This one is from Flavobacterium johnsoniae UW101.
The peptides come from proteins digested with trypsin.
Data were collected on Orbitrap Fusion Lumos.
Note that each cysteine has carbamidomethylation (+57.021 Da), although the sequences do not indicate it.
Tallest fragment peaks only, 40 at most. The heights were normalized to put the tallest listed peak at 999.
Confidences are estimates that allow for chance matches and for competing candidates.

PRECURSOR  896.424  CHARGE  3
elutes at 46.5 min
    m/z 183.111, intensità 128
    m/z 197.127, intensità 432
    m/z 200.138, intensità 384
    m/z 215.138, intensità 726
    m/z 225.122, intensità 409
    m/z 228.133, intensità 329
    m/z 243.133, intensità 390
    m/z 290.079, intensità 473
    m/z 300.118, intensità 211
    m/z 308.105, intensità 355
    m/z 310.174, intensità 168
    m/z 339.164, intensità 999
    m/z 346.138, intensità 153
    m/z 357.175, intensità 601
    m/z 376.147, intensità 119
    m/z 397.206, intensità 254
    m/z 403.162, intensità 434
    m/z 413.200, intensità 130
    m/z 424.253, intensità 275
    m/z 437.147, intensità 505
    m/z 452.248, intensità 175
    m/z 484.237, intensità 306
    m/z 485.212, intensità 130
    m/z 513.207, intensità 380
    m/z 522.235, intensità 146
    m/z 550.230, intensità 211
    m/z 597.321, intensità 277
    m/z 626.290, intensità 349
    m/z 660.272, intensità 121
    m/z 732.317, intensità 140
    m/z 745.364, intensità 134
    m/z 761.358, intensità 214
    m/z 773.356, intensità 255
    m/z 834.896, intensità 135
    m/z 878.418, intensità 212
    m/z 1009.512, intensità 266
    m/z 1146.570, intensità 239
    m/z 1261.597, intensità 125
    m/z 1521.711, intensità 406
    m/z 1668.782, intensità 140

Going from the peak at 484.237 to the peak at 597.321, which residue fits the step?
The difference is 113.084, which corresponds to leucine or isoleucine (L/I), residue mass 113.084.

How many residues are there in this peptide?
22 residues in total.

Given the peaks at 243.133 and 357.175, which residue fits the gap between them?
Observed difference: 114.042. Matching residue: asparagine (N). Residue mass: 114.043.

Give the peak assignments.
- 310.174: y2
- 397.206: y3
- 484.237: y4
- 597.321: y5
- 1009.512: y9
- 1146.570: y10
- 1261.597: y11
- 1521.711: y13
- 761.358: y13^2
- 1668.782: y14
- 834.896: y14^2
- 243.133: b2
- 357.175: b3
- 878.418: y8-H2O
- 225.122: b2-H2O
- 339.164: b3-H2O
- 452.248: b4-H2O
- 215.138: a2
- 200.138: internal LN-CO
- 228.133: internal LN
- 290.079: internal CE
- 300.118: internal PSD
- 308.105: internal FC
- 376.147: internal PYN(deam)
- 403.162: internal CEI
- 413.200: internal IPSD
- 437.147: internal FCE
- 513.207: internal PYN(deam)H
- 550.230: internal IFCE
- 626.290: internal PYN(deam)HI

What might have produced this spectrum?
ELNIFCEIFPYN(deam)HIPSDLSSYK 98%

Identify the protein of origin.
GMP synthase [glutamine-hydrolyzing] (guaA, A5FHB4), residues 24 to 45.

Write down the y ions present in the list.
y2, y3, y4, y5, y9, y10, y11, y13 and y14.